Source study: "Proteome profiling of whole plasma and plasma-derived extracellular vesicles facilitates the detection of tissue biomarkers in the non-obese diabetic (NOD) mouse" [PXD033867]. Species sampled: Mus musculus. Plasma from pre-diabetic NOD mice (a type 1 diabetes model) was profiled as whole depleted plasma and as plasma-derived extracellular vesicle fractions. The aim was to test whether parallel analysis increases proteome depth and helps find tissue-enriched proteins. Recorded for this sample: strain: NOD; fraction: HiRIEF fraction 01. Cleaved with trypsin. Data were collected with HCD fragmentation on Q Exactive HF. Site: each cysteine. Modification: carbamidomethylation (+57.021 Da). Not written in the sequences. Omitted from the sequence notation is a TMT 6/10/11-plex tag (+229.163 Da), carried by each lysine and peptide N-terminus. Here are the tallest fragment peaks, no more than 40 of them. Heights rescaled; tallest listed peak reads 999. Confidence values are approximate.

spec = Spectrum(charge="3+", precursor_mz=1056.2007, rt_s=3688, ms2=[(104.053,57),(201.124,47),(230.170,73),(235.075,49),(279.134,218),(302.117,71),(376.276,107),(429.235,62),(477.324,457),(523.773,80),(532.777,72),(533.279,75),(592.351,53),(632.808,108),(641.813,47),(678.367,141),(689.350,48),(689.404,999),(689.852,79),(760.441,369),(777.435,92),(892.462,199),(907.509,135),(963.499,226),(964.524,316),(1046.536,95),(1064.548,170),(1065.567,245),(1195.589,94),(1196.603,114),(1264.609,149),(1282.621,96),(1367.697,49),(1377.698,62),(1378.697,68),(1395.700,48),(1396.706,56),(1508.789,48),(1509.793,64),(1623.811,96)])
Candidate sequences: {"YLGDVDATMSILDISM(ox)MTGFAPDTK": "80%", "YLGDVDATMSILDISMM(ox)TGFAPDTK": "15%"}
Same sequence; the site is what is uncertain.
From protein: Complement C3 (C3, P01027); Residues: 1392-1416
Identified fragments for the leading candidate:
Imm-M: 104.053
internal SI: 201.124
tag ion: 230.170
internal SM(ox): 235.075
y1: 376.276
internal SILD: 429.235
y2: 477.324
y3: 592.351
b4: 678.367
y4: 689.404
y5: 760.441
b5: 777.435
b6: 892.462
y6: 907.509
b7: 963.499
y7: 964.524
b8-H2O: 1046.536
b8: 1064.548
b9: 1195.589
b9 iso1: 1196.603
b10-H2O: 1264.609
b10: 1282.621
b11-H2O: 1377.698
b11-H2O iso1: 1378.697
b11: 1395.700
b11 iso1: 1396.706
b12: 1508.789
b12 iso1: 1509.793
b13: 1623.811